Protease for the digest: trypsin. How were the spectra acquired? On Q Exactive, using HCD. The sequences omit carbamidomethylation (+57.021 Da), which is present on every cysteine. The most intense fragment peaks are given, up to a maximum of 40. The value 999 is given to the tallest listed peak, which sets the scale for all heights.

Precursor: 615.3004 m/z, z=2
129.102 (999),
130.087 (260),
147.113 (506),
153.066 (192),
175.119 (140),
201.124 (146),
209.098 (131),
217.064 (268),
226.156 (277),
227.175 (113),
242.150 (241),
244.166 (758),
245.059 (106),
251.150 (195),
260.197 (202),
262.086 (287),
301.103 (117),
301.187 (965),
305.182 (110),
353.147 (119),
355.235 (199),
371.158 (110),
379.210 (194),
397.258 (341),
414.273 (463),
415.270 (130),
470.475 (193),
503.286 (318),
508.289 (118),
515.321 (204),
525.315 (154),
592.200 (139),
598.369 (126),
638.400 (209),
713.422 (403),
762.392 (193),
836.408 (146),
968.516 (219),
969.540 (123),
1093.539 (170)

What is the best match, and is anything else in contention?
M(ox)NSNEIQHIK, 99%

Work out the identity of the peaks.
* 147.113 = y1
* 260.197 = y2
* 397.258 = y3
* 525.315 = y4
* 638.400 = y5
* 968.516 = y8
* 262.086 = b2
* 592.200 = b5
* 129.102 = y1-H2O
* 130.087 = y1-NH3
* 508.289 = y4-NH3
* 245.059 = b2-NH3
* 379.210 = IQH internal

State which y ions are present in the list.
y1, y2, y3, y4, y5 and y8.

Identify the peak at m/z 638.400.
The annotation at m/z 638.400 is y5, which stands for the last 5 residues (IQHIK), charge 1+.

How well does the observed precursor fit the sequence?
We calculate m/z 615.3008, so the error is -0.6 ppm.

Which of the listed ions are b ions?
b2 and b5.